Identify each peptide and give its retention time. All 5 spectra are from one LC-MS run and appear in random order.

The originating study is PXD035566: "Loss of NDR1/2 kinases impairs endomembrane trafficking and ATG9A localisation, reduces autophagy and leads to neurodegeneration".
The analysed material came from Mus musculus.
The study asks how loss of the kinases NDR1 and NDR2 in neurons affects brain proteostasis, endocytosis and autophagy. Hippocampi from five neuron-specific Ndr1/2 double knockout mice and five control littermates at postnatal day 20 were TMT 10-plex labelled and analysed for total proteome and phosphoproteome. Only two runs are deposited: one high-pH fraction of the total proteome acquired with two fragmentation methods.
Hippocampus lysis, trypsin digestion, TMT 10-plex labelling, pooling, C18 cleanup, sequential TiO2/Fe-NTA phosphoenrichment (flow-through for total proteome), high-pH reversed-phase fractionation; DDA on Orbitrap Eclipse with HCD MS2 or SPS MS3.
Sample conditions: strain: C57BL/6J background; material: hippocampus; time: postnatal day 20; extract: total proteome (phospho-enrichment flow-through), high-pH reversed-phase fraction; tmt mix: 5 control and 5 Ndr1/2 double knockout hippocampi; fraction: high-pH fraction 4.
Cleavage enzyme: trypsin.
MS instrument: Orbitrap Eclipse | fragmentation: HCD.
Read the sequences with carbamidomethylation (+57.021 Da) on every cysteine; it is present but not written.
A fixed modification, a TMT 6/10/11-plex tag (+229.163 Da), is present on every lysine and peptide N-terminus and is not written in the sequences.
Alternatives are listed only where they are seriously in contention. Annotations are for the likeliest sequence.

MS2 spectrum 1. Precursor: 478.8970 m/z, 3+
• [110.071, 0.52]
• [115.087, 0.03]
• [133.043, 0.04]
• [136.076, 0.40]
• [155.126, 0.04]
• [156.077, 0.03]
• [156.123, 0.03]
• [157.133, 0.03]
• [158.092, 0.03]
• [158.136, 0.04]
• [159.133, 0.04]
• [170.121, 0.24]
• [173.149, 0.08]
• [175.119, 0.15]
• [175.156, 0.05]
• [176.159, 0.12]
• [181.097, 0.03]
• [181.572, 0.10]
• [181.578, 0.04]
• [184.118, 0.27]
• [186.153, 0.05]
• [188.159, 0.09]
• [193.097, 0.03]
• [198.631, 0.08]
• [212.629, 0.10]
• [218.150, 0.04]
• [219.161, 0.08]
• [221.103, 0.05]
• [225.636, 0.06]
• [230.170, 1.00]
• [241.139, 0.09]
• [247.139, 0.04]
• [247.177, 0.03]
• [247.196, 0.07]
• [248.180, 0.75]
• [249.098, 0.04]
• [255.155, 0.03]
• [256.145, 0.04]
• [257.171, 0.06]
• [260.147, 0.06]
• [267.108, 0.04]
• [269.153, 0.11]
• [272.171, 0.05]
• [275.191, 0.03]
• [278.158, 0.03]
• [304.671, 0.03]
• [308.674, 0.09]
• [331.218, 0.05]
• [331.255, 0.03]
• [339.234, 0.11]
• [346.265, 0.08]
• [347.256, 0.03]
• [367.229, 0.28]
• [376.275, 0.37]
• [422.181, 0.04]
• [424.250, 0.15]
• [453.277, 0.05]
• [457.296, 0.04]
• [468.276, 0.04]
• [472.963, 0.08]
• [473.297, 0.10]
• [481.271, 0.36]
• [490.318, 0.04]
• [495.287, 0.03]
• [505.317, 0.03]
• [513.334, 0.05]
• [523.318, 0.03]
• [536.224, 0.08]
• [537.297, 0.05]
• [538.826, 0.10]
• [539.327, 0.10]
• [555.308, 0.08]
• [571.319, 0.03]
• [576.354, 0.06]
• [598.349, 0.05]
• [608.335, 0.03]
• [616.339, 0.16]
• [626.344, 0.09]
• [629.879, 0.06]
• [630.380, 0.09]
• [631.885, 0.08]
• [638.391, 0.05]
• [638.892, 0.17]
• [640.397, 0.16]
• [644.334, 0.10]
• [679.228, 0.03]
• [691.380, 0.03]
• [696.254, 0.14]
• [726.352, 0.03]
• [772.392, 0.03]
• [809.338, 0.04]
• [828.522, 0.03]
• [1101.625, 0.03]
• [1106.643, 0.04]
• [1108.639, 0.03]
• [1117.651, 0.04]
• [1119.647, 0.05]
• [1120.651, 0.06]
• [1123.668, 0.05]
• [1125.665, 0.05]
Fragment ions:
- 230.170: cleaved tag
- 110.071: imm. H
- 367.229: b_1
- 184.118: b_1^2
- 175.119: y_1
- 696.254: y_5
- 339.234: a_1
- 269.153: b_3-H2O^2
- 626.344: b_4
- 555.308: b_3
- 536.224: y_4
- 225.636: b_2-H2O^2
- 537.297: b_3-H2O
- 598.349: a_4
- 422.181: y_3
- 133.043: imm. C(cam)
- 468.276: b_2
- 809.338: y_6
- 158.092: y_1-NH3
- 278.158: b_3^2
- 608.335: b_4-H2O
- 304.671: b_4-H2O^2
- 679.228: y_5-NH3
Assignment: HTSALCNSCR (99%)
tR = 23.1 min

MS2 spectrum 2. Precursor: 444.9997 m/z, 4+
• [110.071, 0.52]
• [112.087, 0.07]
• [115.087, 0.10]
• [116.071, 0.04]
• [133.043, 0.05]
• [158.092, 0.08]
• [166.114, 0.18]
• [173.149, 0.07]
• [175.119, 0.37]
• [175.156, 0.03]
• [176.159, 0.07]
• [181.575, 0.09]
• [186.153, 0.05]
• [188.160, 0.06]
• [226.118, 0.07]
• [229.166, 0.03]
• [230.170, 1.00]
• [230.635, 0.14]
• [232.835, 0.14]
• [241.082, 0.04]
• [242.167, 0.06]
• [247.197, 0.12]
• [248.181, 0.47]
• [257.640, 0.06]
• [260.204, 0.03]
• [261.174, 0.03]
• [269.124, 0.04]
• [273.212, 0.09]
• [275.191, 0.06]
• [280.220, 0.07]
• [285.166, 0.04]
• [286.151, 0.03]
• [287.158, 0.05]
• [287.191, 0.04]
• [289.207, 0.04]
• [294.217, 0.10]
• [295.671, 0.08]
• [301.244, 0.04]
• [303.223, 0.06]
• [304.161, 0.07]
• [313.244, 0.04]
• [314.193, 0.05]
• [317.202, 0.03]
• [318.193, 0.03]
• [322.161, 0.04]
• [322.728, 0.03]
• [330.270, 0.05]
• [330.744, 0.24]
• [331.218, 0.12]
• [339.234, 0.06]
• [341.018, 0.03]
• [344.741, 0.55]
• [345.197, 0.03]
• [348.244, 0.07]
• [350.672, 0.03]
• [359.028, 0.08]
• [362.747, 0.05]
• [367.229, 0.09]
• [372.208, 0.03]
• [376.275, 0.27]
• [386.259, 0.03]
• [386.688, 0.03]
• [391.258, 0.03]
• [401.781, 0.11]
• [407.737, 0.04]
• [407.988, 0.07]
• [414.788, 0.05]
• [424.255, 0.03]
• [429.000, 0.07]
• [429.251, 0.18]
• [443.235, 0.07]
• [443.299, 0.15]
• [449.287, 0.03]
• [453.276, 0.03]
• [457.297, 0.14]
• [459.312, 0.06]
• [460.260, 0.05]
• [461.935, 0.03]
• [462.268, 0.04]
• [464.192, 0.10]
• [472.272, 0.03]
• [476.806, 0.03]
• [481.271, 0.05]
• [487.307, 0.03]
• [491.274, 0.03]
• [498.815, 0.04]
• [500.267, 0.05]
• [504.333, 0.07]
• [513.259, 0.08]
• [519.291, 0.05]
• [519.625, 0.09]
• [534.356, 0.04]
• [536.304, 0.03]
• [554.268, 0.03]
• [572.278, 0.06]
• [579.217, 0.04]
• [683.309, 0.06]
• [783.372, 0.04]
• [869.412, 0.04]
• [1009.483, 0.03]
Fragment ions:
- 230.170: cleaved tag
- 344.741: b_2^2
- 175.119: y_1
- 166.114: y_2^2
- 230.635: y_3^2
- 457.297: b_4^2
- 331.218: b_1
- 158.092: y_1-NH3
- 429.000: precursor-CH4SO^4
- 112.087: imm. R-NH3
- 443.235: y_3-NH3
- 572.278: y_4-NH3
- 303.223: a_1
- 314.193: y_2-NH3
- 460.260: y_3
- 286.151: y_4-H2O^2
- 350.672: y_5-NH3^2
Assignment: TKPQM[+15.9949]QEERR (99%)
tR = 21.4 min

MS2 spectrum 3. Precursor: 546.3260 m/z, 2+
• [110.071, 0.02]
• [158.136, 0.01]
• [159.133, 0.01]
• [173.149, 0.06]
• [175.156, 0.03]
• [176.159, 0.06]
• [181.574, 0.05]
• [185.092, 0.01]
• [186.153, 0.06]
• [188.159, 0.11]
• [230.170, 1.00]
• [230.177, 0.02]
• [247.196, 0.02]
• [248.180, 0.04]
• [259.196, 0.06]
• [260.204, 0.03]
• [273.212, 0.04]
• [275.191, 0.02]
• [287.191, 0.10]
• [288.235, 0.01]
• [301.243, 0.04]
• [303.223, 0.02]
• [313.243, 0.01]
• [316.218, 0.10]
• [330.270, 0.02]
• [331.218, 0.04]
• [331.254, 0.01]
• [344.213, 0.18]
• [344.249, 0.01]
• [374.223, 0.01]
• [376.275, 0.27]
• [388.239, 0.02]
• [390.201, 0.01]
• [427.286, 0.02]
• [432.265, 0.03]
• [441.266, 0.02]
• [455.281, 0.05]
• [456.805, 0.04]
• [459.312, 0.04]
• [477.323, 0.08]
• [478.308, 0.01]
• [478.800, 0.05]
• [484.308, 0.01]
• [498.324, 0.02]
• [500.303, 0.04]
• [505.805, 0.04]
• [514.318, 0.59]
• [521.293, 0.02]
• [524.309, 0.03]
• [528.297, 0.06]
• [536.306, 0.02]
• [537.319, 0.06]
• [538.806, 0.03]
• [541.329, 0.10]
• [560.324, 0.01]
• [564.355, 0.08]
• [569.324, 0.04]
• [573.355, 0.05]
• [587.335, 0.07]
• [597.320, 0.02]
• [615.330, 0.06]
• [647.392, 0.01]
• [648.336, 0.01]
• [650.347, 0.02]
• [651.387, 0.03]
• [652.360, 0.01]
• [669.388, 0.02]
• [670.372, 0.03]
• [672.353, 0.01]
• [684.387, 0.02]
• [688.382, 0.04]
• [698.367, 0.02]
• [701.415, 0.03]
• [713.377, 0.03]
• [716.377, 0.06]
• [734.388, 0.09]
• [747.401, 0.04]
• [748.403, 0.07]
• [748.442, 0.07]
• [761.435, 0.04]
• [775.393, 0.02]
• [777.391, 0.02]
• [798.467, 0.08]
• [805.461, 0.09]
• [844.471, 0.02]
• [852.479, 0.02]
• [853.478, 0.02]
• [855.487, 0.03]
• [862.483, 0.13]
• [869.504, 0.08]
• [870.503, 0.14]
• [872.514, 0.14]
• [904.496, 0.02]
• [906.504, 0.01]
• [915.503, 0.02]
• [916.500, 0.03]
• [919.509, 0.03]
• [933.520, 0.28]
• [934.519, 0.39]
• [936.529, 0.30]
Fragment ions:
- 230.170: cleaved tag
- 376.275: y_1
- 344.213: b_2
- 287.191: b_1
- 316.218: a_2
- 805.461: y_6
- 477.323: y_2
- 564.355: y_3
- 748.442: y_5
- 587.335: a_5
- 615.330: b_5
- 259.196: a_1
- 537.319: precursor-H2O^2
- 528.297: b_4
- 716.377: b_6
- 500.303: a_4
- 459.312: y_2-H2O
- 688.382: a_6
- 651.387: y_4
- 441.266: b_3
- 698.367: b_6-H2O
- 597.320: b_5-H2O
Assignment: GGPSSTK (99%)
tR = 25.0 min

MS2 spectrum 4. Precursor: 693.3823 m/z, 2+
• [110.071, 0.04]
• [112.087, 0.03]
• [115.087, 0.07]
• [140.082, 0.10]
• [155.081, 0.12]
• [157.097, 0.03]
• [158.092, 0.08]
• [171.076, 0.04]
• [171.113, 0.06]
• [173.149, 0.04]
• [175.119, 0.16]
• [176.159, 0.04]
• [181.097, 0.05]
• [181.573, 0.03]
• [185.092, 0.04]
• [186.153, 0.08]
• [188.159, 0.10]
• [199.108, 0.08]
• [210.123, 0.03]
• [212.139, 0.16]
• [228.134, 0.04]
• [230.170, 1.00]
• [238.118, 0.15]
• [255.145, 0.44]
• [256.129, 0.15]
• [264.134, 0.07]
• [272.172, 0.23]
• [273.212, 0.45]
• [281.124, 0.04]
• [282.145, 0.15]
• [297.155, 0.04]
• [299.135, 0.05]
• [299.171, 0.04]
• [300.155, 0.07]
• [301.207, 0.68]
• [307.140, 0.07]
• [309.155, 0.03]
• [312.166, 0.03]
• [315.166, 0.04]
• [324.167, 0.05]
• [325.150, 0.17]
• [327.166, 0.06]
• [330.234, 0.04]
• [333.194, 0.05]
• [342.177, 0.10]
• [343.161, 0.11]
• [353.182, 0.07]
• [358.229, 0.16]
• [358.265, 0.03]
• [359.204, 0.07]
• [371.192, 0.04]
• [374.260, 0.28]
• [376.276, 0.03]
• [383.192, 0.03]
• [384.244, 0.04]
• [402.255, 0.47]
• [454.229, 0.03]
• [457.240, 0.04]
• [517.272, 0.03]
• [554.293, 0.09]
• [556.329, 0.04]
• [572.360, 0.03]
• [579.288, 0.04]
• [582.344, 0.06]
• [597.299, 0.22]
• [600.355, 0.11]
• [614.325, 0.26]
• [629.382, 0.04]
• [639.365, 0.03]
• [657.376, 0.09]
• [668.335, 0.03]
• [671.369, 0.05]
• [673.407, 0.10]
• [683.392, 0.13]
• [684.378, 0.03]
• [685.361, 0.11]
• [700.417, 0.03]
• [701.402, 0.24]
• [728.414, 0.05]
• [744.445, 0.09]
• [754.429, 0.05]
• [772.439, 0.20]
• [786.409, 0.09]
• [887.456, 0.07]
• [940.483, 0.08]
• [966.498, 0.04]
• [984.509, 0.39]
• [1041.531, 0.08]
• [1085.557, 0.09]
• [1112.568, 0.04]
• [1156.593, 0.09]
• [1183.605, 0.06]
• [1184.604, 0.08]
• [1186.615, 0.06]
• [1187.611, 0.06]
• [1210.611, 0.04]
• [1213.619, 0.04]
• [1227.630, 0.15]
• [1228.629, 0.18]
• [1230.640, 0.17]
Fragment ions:
- 230.170: cleaved tag
- 301.207: b_1
- 402.255: b_2
- 273.212: a_1
- 255.145: y_2-NH3
- 984.509: y_10
- 374.260: a_2
- 614.325: y_6
- 701.402: b_5
- 272.172: y_2
- 597.299: y_6-NH3
- 772.439: b_6
- 175.119: y_1
- 238.118: int PGT-H2O
- 282.145: int TPT-H2O
- 256.129: int PGT
- 683.392: b_5-H2O
- 155.081: int PG
- 685.361: y_7
- 600.355: b_4
- 343.161: int PGTS
- 342.177: y_3-NH3
- 673.407: a_5
- 1085.557: y_11
- 786.409: y_8
- 744.445: a_6
- 199.108: int TP
- 158.092: y_1-NH3
- 359.204: y_3
- 300.155: int TPT
- 887.456: y_9
- 171.113: int TP-CO
- 327.166: int TAPG
- 582.344: b_4-H2O
- 181.097: int TP-H2O
- 754.429: b_6-H2O
- 185.092: int SP
- 966.498: y_10-H2O
- 371.192: int PTTA
- 384.244: b_2-H2O
- 668.335: y_7-NH3
- 572.360: a_4
- 112.087: imm. R-NH3
- 684.378: precursor-H2O^2
- 157.097: int SP-CO
- 517.272: y_5
Assignment: ATPTTAPGTSPR (99%)
tR = 30.3 min

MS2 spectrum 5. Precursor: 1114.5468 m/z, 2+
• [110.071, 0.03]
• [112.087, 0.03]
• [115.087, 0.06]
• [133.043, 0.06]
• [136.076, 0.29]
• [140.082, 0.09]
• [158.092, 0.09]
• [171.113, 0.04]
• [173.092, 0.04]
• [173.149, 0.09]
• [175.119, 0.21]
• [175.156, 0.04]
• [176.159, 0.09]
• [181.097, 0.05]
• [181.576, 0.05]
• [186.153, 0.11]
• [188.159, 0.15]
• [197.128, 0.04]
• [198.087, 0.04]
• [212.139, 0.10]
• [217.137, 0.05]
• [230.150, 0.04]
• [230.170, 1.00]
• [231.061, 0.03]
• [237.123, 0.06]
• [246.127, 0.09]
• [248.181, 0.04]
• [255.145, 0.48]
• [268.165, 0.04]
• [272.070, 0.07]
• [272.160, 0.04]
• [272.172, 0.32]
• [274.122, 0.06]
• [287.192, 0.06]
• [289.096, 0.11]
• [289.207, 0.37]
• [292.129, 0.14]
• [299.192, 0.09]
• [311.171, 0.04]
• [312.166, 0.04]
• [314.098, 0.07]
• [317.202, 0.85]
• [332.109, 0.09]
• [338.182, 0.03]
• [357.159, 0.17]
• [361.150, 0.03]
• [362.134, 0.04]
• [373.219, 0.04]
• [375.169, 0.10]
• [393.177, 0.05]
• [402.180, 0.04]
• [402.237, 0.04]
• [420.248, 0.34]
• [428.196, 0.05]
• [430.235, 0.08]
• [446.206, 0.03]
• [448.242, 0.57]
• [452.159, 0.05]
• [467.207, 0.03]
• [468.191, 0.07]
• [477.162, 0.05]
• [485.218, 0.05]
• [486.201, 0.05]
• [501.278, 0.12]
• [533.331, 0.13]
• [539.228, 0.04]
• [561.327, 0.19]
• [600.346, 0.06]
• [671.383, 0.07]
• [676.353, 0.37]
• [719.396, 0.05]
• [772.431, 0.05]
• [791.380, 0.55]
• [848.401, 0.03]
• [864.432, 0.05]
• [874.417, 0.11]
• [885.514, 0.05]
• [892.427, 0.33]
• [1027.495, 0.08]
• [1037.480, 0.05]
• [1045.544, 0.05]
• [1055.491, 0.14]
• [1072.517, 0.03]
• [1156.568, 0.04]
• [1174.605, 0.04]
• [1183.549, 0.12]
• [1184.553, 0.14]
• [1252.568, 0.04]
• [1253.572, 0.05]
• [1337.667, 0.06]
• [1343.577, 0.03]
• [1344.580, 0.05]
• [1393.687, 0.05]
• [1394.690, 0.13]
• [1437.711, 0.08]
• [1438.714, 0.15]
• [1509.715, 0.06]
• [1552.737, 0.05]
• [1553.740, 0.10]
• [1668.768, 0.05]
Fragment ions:
- 230.170: cleaved tag
- 317.202: b_1
- 448.242: b_2
- 791.380: b_5
- 255.145: y_2-NH3
- 289.207: a_1
- 676.353: b_4
- 420.248: a_2
- 892.427: b_6
- 272.172: y_2
- 136.076: imm. Y
- 175.119: y_1
- 561.327: b_3
- 357.159: int CLT-H2O
- 292.129: int YQ
- 1184.553: b_8+i
- 1055.491: b_7
- 533.331: a_3
- 501.278: y_5
- 1183.549: b_8
- 874.417: b_6-H2O
- 289.096: int QC
- 375.169: int CLT
- 158.092: y_1-NH3
- 332.109: int DDT
- 246.127: int CL-CO
- 1027.495: a_7
- 1437.711: y_13
- 671.383: y_7
- 314.098: int DDT-H2O
- 133.043: imm. C(cam)
- 274.122: int CL
- 600.346: y_6
- 452.159: int YQC
- 885.514: y_9
- 864.432: a_6
- 1037.480: b_7-H2O
- 1552.737: y_14
- 772.431: y_8
- 1045.544: y_10
- 393.177: int TYQ
- 1344.580: b_9+i
- 171.113: int AV
- 402.180: int QCL
- 272.160: int TAV
- 173.092: int TA
- 1156.568: y_11-NH3
- 373.219: y_3
- 231.061: int DD
- 1343.577: b_9
- 446.206: int CLTA
- 112.087: imm. R-NH3
Assignment: SMIDDTYQCLTAVAGTPR (99%)
tR = 126.0 min